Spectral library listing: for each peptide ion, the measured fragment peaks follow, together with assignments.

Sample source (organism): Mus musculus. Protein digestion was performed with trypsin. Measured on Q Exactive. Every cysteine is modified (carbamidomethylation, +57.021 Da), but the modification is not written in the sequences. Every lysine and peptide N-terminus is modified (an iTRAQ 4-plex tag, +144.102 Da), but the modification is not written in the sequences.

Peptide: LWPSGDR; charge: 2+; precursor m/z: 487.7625
110.071 / 14
112.087 / 4 [imm. R-NH3]
113.071 / 2
120.081 / 2
130.065 / 3
130.097 / 2
136.076 / 6
141.102 / 2
145.108 / 54 [whole tag]
157.097 / 2 [internal PS-CO]
157.109 / 2 [y1-H2O+]
158.093 / 12 [y1-NH3+]
159.092 / 13 [imm. W]
163.118 / 7
170.060 / 5
174.133 / 2
175.119 / 71 [y1+]
185.092 / 5 [internal PS]
188.151 / 2
202.130 / 5
212.103 / 2
216.146 / 4
224.103 / 2 [internal PSG-H2O]
230.198 / 18 [a1+]
235.119 / 2
242.114 / 3 [internal PSG]
244.178 / 2
246.156 / 2
248.155 / 2
253.093 / 2
255.109 / 3
256.145 / 2 [internal WP-CO]
258.194 / 29 [b1+]
260.088 / 2 [internal SGD]
260.136 / 3
272.175 / 2
273.120 / 5 [y2-NH3+]
276.150 / 4
284.140 / 2 [internal WP]
287.220 / 4
290.146 / 2 [y2+]
291.144 / 3
291.215 / 18
300.170 / 3
305.142 / 2
315.146 / 2
315.215 / 5
330.141 / 6 [y3-NH3+]
344.205 / 5
347.167 / 4 [y3+]
356.157 / 2
357.140 / 13 [internal PSGD]
357.262 / 2
362.253 / 10
371.171 / 2 [internal WPS]
374.167 / 10
374.214 / 2
375.164 / 3
386.253 / 4
388.268 / 3
399.162 / 4
404.299 / 2
414.283 / 7
416.190 / 2 [y4-H2O+]
416.278 / 2 [a2+]
417.173 / 8 [y4-NH3+]
434.199 / 10 [y4+]
444.273 / 5 [b2+]
449.284 / 4
453.209 / 2
457.290 / 5
471.220 / 11
475.337 / 5
483.232 / 2
495.231 / 3
496.214 / 3
497.198 / 4
499.338 / 2
505.782 / 2
513.242 / 9 [y5-H2O+]
514.225 / 27 [y5-NH3+]
531.253 / 100 [y5+]
543.220 / 3
560.295 / 5
570.373 / 2
645.443 / 3
657.300 / 3
659.363 / 5
683.280 / 6
699.321 / 5 [y6-H2O+]
700.307 / 7 [y6-NH3+]
717.332 / 59 [y6+]
758.529 / 2
772.447 / 2
800.405 / 2 [b6+]
812.401 / 3
829.470 / 15
829.565 / 2
830.414 / 64
831.491 / 4
Confidence in the match: secure, 99%

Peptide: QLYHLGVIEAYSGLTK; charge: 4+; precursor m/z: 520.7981
102.055 / 3 [imm. E]
110.071 / 14 [imm. H]
119.049 / 4
120.081 / 23
136.076 / 98 [imm. Y]
143.118 / 8 [internal LG-CO]
145.108 / 16 [whole tag]
171.113 / 3 [internal LG]
175.119 / 7
207.113 / 3
226.118 / 4
228.182 / 4
232.141 / 9
233.092 / 3
233.128 / 45
243.134 / 4 [internal IE]
249.160 / 8
258.193 / 3
261.123 / 23
270.181 / 3 [internal LGV]
272.682 / 8 [y4-H2O++]
273.168 / 6 [b1+]
281.051 / 4
283.048 / 4
291.215 / 62 [y1+]
292.178 / 5
301.057 / 3
314.170 / 5 [internal IEA]
324.677 / 4
329.693 / 7
343.691 / 26 [b4++]
346.212 / 3
348.237 / 4
362.252 / 10
374.158 / 4
374.251 / 6 [y2-H2O+]
379.210 / 16
381.723 / 3
386.254 / 7 [b2+]
392.263 / 90 [y2+]
400.233 / 13 [b5++]
402.247 / 6
428.243 / 4
428.743 / 86 [b6++]
448.232 / 12
464.280 / 54
466.242 / 14
477.778 / 4
478.278 / 76 [b7++]
487.336 / 3 [y3-H2O+]
492.292 / 4
499.336 / 3
505.254 / 6
505.346 / 13 [y3+]
506.290 / 4
506.786 / 4
523.263 / 11
531.269 / 32
534.820 / 24 [b8++]
539.294 / 4
544.359 / 5 [y4-H2O+]
549.278 / 92
549.316 / 12 [b3+]
559.763 / 6
562.368 / 26 [y4+]
563.329 / 3
567.290 / 57
585.344 / 6
594.336 / 4
599.341 / 52 [b9++]
616.306 / 3
620.354 / 6
622.333 / 19
626.399 / 4
628.343 / 3
629.345 / 7
630.338 / 7
631.395 / 7 [y5-H2O+]
634.860 / 31 [b10++]
638.364 / 14
648.348 / 100
649.402 / 17 [y5+]
658.382 / 7 [a4+]
666.359 / 80
680.323 / 3
680.830 / 5
681.331 / 5
686.375 / 23 [b4+]
701.427 / 3
728.416 / 3
729.417 / 6
745.399 / 5
762.440 / 4
763.437 / 7
799.457 / 7 [b5+]
856.480 / 10 [b6+]
898.477 / 3
926.473 / 4
927.470 / 4
955.548 / 11 [b7+]
Confidence in the match: secure, 99%